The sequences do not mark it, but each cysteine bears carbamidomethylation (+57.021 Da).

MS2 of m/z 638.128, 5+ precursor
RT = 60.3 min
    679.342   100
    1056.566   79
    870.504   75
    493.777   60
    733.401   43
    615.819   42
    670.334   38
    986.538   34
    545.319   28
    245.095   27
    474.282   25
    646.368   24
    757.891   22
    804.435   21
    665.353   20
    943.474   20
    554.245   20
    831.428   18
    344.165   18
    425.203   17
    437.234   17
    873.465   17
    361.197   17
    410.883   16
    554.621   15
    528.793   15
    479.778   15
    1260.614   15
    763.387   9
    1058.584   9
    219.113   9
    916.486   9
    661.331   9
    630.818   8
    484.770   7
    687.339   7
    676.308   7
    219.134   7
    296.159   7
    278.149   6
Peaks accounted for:
ion	m/z
y2 +WR	361.197
y3 +I	474.282
y4 +A	545.319
y5 +T	646.368
y6 +S	733.401
y7 +A	804.435
y11	1260.614
y11^2+	630.818
y12^2+ +P	679.342
y14^2+ +PA	763.387
b8	873.465
b8^2+	437.234
b9 +L	986.538
b9^2+	493.777
b11^2+ +PM[Oxidation]	615.819
b11^3+	410.883
b12^2+ +V	665.353
b14^2+ +AN	757.891
b15^2+ +F	831.428
b15^3+	554.621
y12-H2O^2+	670.334
b9-H2O^2+	484.770
internal PM[Oxidation]	245.095
internal PPT-H2O	278.149
internal PPT	296.159
internal PM[Oxidation]V	344.165
internal PPTE	425.203
internal PPTEE	554.245
internal PM[Oxidation]VANF	676.308
Candidate peptides:
* RKGMDTLALPM[Oxidation]VANFPAPPTEEASTAIWR (secure)
Protein: Soluble lytic murein transglycosylase SdpA (sdpA, A0A0H3C7P1)
Protein positions: 277-305
Measured neutral mass: 3185.604 Da

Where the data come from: Sample source (organism): Caulobacter vibrioides. Sample conditions: strain: NA1000 derivative; material: cells; extract: anti-FLAG co-immunoprecipitation after formaldehyde crosslinking. Proteins were proteolysed with trypsin. MS instrument: Q Exactive Plus | fragmentation: HCD.